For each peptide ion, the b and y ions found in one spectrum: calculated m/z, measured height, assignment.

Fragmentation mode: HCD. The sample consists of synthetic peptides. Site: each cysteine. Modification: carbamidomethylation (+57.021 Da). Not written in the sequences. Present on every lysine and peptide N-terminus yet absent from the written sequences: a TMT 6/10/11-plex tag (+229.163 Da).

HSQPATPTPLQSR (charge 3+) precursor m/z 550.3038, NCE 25
291.664 Th / 29 b3²⁺
300.677 Th / 13 y5²⁺
340.190 Th / 22 b4²⁺
351.201 Th / 3 y6²⁺
375.708 Th / 52 b5²⁺
390.210 Th / 1 y3
399.727 Th / 33 y7²⁺
426.232 Th / 28 b6²⁺
450.251 Th / 11 y8²⁺
454.261 Th / 4 b2
474.759 Th / 2 b7²⁺
525.282 Th / 16 b8²⁺
534.296 Th / 11 y10²⁺
582.320 Th / 72 b3
600.346 Th / 40 y5
701.394 Th / 9 y6
750.410 Th / 12 b5
798.447 Th / 100 y7
851.457 Th / 27 b6
899.495 Th / 28 y8
970.532 Th / 3 y9
1049.558 Th / 4 b8
1067.584 Th / 7 y10

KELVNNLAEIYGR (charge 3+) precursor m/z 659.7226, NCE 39
175.119 Th / 23 y1
232.140 Th / 8 y2
294.218 Th / 9 b1²⁺
358.739 Th / 97 b2²⁺
395.204 Th / 13 y3
415.281 Th / 69 b3²⁺
464.815 Th / 33 b4²⁺
508.288 Th / 27 y4
521.837 Th / 54 b5²⁺
578.858 Th / 100 b6²⁺
587.428 Th / 5 b1
635.400 Th / 40 b7²⁺
637.330 Th / 21 y5
670.919 Th / 30 b8²⁺
708.367 Th / 48 y6
716.471 Th / 8 b2
735.440 Th / 39 b9²⁺
791.982 Th / 3 b10²⁺
821.452 Th / 15 y7
829.555 Th / 6 b3
902.024 Th / 10 b12²⁺
928.623 Th / 4 b4
935.495 Th / 12 y8
1049.537 Th / 20 y9
1148.606 Th / 10 y10
1156.709 Th / 2 b6
1261.690 Th / 4 y11
1390.733 Th / 3 y12

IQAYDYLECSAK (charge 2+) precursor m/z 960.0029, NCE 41
343.254 Th / 100 b1
376.276 Th / 63 y1
447.313 Th / 21 y2
471.313 Th / 93 b2
534.345 Th / 18 y3
542.350 Th / 41 b3
694.376 Th / 22 y4
705.413 Th / 13 b4
820.440 Th / 85 b5
823.418 Th / 13 y5
936.502 Th / 10 y6
983.504 Th / 23 b6
1096.588 Th / 9 b7
1099.566 Th / 11 y7
1214.592 Th / 5 y8
1225.630 Th / 5 b8
1377.656 Th / 4 y9

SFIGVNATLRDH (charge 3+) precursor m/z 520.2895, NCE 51
156.077 Th / 48 y1
214.106 Th / 2 y3²⁺
271.104 Th / 13 y2
317.202 Th / 79 b1
427.205 Th / 4 y3
464.271 Th / 100 b2
540.289 Th / 6 y4
577.355 Th / 28 b3
634.376 Th / 51 b4
641.337 Th / 6 y5
712.374 Th / 4 y6
733.445 Th / 3 b5
826.417 Th / 2 y7

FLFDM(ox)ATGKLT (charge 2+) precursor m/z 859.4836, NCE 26
377.239 Th / 32 b1
490.323 Th / 42 b2
637.391 Th / 23 b3
647.429 Th / 19 y4
743.412 Th / 49 b9²⁺
748.477 Th / 17 y5
752.418 Th / 100 b4
799.954 Th / 100 b10²⁺
819.514 Th / 15 y6
899.453 Th / 10 b5
966.549 Th / 53 y7
970.491 Th / 12 b6
1071.538 Th / 7 b7
1081.576 Th / 23 y8
1228.645 Th / 27 y9
1341.729 Th / 24 y10

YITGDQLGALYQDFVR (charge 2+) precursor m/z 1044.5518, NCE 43
175.119 Th / 57 y1
274.187 Th / 8 y2
393.234 Th / 100 b1
421.256 Th / 73 y3
506.318 Th / 30 b2
536.283 Th / 7 y4
607.365 Th / 13 b3
779.414 Th / 41 b5
827.405 Th / 6 y6
907.472 Th / 20 b6
940.489 Th / 3 y7
1011.526 Th / 4 y8
1020.556 Th / 8 b7
1068.547 Th / 6 y9
1077.578 Th / 9 b8
1148.615 Th / 9 b9
1181.631 Th / 4 y10
1309.690 Th / 12 y11
1582.786 Th / 4 y14